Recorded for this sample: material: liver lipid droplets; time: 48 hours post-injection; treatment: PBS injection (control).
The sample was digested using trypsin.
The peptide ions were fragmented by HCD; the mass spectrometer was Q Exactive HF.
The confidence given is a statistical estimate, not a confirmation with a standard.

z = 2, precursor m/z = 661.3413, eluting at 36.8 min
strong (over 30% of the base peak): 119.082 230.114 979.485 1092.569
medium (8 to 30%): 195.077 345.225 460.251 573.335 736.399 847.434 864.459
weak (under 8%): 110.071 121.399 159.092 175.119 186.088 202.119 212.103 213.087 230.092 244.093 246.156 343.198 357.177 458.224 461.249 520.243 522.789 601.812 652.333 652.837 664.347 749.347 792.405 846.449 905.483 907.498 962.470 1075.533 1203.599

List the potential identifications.
TQIDQYIDVAR
Match confidence: very high

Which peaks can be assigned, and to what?
175.12: y1 | 202.12: a2 | 212.10: b2-H2O | 213.09: b2-NH3 | 230.11: b2 | 244.09: int DQ | 246.16: y2 | 343.20: b3 | 345.23: y3 | 357.18: int QID | 458.22: b4 | 460.25: y4 | 520.24: int IDQY | 573.34: y5 | 601.81: y10-H2O++ | 652.33: parent-H2O++ | 652.84: parent-H2O++ M+1 | 736.40: y6 | 749.35: b6 | 846.45: y7-H2O | 847.43: y7-NH3 | 864.46: y7 | 979.49: y8 | 1075.53: y9-NH3 | 1092.57: y9 | 1203.60: y10-NH3

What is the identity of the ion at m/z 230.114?
m/z 230.114 corresponds to b2, i.e. the first 2 residues (TQ), charge 1+.

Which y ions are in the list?
y1, y2, y3, y4, y5, y6, y7, y8 and y9.

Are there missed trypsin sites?
None present.

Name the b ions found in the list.
b2, b3, b4 and b6.